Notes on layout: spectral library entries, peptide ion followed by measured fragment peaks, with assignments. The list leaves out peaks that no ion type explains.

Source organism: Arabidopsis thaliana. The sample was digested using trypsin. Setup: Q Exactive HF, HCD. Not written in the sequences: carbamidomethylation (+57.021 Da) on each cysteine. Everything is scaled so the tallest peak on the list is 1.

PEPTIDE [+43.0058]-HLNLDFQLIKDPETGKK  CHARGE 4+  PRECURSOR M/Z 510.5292
-----
* mz=120.08; height=1.00; annotation=imm(F)
* mz=129.10; height=0.75; annotation=y(1)-H2O
* mz=130.09; height=0.09; annotation=y(1)-NH3
* mz=147.11; height=0.10; annotation=y(1)
* mz=153.08; height=0.10; annotation=a(1)
* mz=181.07; height=0.19; annotation=b(1)
* mz=294.16; height=0.15; annotation=b(2)
* mz=391.17; height=0.22; annotation=b(3)-NH3
* mz=408.20; height=0.25; annotation=b(3)
* mz=433.28; height=0.28; annotation=y(4)
* mz=513.27; height=0.08; annotation=int. PETGK
* mz=521.28; height=0.14; annotation=b(4)
* mz=619.29; height=0.13; annotation=b(5)-NH3
* mz=636.31; height=0.26; annotation=b(5)
* mz=659.37; height=0.51; annotation=y(6)
* mz=774.40; height=0.16; annotation=y(7)
* mz=902.49; height=0.14; annotation=y(8)
-----
Chance of being right: 0.90

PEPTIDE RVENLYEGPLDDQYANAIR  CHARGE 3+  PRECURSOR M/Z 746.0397
-----
* mz=120.08; height=0.22; annotation=b(2)-NH3^2
* mz=136.08; height=0.99; annotation=imm(Y)
* mz=155.08; height=0.29; annotation=int. GP
* mz=175.12; height=0.82; annotation=y(1)
* mz=383.19; height=0.19; annotation=int. GPLD
* mz=473.29; height=0.23; annotation=y(4)
* mz=499.26; height=0.23; annotation=b(4)
* mz=544.32; height=0.67; annotation=y(5)
* mz=612.35; height=0.91; annotation=b(5)
* mz=707.39; height=1.00; annotation=y(6)
* mz=775.41; height=0.35; annotation=b(6)
* mz=835.45; height=0.39; annotation=y(7)
* mz=904.45; height=0.73; annotation=b(7)
* mz=950.47; height=0.29; annotation=y(8)
-----
Chance of being right: 0.99